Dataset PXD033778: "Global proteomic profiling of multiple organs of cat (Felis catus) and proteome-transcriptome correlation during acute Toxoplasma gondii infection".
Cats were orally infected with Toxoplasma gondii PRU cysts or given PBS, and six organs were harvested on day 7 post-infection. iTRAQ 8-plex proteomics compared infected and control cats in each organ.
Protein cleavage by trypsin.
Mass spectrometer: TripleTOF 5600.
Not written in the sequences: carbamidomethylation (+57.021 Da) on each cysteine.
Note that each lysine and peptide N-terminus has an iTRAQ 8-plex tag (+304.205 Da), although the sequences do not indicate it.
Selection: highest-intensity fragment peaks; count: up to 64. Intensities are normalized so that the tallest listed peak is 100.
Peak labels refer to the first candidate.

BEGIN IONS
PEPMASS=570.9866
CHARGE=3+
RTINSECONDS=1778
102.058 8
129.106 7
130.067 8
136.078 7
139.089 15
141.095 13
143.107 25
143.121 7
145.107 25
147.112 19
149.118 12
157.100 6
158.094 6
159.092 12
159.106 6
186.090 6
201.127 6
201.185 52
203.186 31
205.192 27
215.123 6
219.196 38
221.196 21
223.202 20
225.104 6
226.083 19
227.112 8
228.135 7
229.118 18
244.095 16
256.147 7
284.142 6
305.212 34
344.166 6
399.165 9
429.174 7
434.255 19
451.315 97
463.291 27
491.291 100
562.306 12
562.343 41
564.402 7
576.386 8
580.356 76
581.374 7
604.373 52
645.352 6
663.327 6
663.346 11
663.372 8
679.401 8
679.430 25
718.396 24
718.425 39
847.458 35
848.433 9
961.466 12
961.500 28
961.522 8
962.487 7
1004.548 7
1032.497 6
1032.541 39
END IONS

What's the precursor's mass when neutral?
The m/z less the proton mass (1.00728), all multiplied by 3, is 1709.938 Da.

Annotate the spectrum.
y1 = 451.32; y2 = 580.36; y3 = 679.43; b1 = 491.29; b2 = 604.37; b3 = 718.43; b4 = 847.46; b5 = 961.50; b6 = 1032.54; y2-H2O = 562.34; a1 = 463.29; a2 = 576.39; a6 = 1004.55; internal LN = 228.14; internal VE = 229.12; internal NENA = 429.17; immonium W = 159.09; tag ion = 305.21

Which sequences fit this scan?
WLNENAVEK - 0.99

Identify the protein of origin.
S-adenosyl-L-homocysteine hydrolase NAD binding domain-containing protein (AHCY, A0ABI7Z0G6), residues 318 to 326.

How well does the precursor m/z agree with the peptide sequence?
Using the theoretical m/z of 570.9927, one obtains an error of -10.6 ppm.

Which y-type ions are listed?
y1, y2 and y3.

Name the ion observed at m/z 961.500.
Ion: b5. m/z: 961.500. Corresponds to the first 5 residues (WLNEN), charge 1+.